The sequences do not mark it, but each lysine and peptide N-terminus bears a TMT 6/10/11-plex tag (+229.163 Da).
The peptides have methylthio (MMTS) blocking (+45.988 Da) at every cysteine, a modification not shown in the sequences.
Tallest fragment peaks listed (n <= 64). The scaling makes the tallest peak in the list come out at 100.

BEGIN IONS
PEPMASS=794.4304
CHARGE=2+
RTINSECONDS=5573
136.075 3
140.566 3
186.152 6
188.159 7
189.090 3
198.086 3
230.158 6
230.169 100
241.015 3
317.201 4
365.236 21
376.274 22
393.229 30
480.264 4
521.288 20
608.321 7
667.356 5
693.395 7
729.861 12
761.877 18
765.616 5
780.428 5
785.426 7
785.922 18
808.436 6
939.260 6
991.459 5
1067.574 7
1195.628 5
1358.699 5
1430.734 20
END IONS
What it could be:
  YQSSLSSTEK (prob. 99%)
Modifications: only the fixed ones
Chemical formula: C63[13C]8H116N14[15N]2O24
Cleavages seen: 6 of 9
Precursor neutral mass: 1586.846 Da
Peak annotations:
- 136.08: Y immonium
- 230.17: tag ion
- 365.24: a1
- 376.27: y1
- 393.23: b1
- 521.29: b2
- 608.32: b3
- 693.40: y4
- 780.43: y5
- 785.43: parent-18^2
- 785.92: parent-17^2
- 808.44: b5
- 1067.57: y8
- 1195.63: y9

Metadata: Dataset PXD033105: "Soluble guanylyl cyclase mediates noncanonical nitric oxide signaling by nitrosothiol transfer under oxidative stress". Species listed for the study: Mus musculus and Rattus norvegicus. Peptides were generated by digestion with trypsin. These spectra were measured on Q Exactive HF.